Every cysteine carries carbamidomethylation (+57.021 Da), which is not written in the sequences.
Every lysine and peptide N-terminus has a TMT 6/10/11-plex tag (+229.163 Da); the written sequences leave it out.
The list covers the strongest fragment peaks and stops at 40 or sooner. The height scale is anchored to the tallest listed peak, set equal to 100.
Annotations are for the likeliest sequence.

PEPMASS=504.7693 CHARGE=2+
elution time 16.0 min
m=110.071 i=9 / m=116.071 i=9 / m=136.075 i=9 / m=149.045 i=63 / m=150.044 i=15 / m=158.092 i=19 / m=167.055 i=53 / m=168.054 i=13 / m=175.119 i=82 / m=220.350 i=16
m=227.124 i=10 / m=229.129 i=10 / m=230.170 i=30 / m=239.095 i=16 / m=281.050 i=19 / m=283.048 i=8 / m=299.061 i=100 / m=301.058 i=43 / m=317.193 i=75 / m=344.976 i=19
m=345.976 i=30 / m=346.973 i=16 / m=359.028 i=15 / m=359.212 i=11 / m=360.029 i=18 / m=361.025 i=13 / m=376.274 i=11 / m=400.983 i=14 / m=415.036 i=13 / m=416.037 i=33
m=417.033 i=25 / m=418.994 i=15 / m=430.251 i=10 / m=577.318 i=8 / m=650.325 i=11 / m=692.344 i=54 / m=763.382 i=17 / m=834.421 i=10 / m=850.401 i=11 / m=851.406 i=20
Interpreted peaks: 175.119 [y1 +R]; 317.193 [y3 +AA]; 650.325 [y6 +AFD]; 359.212 [b1 +E]; 430.251 [b2 +A]; 577.318 [b3 +F]; 692.344 [b4 +D]; 763.382 [b5 +A]; 834.421 [b6 +A]; 158.092 [y1-NH3]; 229.129 [y2-NH3]; 230.170 [whole tag]
Candidate: EAFDAAR
Chance of being right: 99%
Chemical formula: C41[13C]4H70N11[15N]O14
Precursor mass error: +0.1 ppm
Intensity explained: 35%
Protein's organism: Oceanidesulfovibrio marinus

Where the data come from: Sample source (organism): Oceanidesulfovibrio marinus. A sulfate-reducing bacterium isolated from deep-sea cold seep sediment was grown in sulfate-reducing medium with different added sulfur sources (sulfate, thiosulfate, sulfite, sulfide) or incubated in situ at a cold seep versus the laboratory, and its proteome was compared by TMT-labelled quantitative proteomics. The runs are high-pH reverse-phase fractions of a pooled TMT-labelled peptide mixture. Enzyme used for proteolysis: trypsin. Acquisition: HCD on Q Exactive Plus.